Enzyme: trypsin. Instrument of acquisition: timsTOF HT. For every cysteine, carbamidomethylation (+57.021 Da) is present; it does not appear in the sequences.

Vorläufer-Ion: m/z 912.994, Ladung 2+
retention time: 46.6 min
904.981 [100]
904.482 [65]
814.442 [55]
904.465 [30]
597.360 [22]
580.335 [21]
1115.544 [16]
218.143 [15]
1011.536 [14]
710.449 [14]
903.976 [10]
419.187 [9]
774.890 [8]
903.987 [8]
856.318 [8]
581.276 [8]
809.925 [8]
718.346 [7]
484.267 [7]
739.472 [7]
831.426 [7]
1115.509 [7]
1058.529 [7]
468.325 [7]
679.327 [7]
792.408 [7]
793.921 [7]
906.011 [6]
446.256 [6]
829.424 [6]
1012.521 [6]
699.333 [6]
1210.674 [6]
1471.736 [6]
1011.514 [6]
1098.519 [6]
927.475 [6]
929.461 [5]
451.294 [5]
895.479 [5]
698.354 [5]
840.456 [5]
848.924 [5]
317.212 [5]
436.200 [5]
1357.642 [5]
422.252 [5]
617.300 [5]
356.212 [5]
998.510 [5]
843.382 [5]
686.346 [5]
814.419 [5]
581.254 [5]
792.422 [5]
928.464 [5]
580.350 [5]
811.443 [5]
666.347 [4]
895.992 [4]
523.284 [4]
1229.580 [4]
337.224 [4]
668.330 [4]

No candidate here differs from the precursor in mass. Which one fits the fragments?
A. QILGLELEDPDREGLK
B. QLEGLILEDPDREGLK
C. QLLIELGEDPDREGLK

Select C (QLLIELGEDPDREGLK).

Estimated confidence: 99%
Peak assignments: {"317.212": "y(3)", "337.224": "b(3)-H2O", "446.256": "y(4)", "451.294": "b(4)-NH3", "468.325": "b(4)", "580.335": "b(5)-NH3", "597.360": "b(5)", "679.327": "y(12)^2+", "710.449": "b(6)", "774.890": "b(14)-NH3^2+", "792.422": "y(14)^2+", "814.442": "y(7)", "831.426": "b(15)-NH3^2+", "840.456": "y(15)-NH3^2+", "903.987": "parent-H2O^2+", "904.482": "parent-NH3^2+", "904.981": "parent-NH3^2+ iso1", "929.461": "y(8)", "1011.536": "b(9)", "1058.529": "y(9)", "1098.519": "y(10)-NH3", "1115.544": "y(10)", "1357.642": "y(12)"}